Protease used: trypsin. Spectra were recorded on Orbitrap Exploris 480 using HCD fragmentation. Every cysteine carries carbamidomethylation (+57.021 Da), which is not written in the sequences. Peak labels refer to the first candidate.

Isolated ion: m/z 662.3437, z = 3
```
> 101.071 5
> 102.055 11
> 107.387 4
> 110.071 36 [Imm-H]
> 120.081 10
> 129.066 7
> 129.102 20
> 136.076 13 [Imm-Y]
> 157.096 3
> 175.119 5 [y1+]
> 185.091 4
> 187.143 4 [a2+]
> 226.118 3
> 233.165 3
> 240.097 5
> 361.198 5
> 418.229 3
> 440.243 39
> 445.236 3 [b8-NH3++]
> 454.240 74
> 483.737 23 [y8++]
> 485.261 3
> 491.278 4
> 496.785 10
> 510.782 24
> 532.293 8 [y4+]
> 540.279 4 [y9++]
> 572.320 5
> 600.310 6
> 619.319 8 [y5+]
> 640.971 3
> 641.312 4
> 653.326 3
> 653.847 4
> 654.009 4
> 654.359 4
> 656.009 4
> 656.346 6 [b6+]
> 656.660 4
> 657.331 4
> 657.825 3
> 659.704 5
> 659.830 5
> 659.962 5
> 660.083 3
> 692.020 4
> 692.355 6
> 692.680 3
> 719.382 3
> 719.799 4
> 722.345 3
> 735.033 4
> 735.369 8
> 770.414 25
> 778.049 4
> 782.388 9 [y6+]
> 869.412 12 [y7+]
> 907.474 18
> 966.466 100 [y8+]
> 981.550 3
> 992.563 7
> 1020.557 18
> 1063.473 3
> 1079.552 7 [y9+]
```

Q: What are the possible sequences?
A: TLNRNGLHLPSYSPYPR
Reliability: 90%
Next best: -

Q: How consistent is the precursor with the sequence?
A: The error is -9.4 ppm relative to the theoretical m/z of 662.3499.

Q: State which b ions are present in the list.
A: b6.

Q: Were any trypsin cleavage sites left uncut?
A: Uncut after R4; total 1.

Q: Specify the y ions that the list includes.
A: y1, y4, y5, y6, y7, y8 and y9.